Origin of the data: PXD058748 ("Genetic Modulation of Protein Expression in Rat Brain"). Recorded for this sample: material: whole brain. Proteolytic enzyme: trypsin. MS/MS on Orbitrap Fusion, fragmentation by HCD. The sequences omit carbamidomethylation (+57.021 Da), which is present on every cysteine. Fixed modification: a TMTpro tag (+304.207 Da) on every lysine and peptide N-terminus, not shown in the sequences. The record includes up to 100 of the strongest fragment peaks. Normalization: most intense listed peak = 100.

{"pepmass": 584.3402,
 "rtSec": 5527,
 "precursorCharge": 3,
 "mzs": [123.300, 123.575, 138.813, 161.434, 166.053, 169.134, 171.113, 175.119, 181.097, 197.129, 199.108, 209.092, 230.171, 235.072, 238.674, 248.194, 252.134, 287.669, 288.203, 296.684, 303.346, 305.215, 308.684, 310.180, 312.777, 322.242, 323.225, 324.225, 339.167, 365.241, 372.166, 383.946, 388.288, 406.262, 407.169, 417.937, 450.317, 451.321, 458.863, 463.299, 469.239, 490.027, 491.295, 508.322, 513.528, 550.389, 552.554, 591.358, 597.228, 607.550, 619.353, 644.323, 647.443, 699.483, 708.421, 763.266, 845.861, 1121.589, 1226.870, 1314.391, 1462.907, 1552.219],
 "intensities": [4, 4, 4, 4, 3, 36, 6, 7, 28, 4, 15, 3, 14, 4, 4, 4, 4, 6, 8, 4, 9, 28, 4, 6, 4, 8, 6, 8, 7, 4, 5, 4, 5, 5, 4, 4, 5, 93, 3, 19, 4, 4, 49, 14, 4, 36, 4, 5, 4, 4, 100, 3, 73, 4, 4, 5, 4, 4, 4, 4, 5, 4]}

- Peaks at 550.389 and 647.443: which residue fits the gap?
  A gap of 97.054 fits proline (P), residue mass 97.053.

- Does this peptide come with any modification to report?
  No modifications to list.

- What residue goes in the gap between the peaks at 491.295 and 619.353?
  That is a gap of 128.058, so it matches glutamine (Q) (residue mass 128.059).

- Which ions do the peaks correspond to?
  451.321 y1 +K, 550.389 y2 +V, 647.443 y3 +P, 324.225 y3^2, 491.295 b1 +W, 619.353 b2 +Q, 463.299 a1, 591.358 a2, 169.134 internal-PV-CO, 171.113 internal-PT-CO, 181.097 internal-PT-H2O, 197.129 internal-PV, 199.108 internal-PT, 305.215 whole tag

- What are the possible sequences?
  WQPTASEPVK [highly likely]

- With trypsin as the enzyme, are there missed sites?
  None.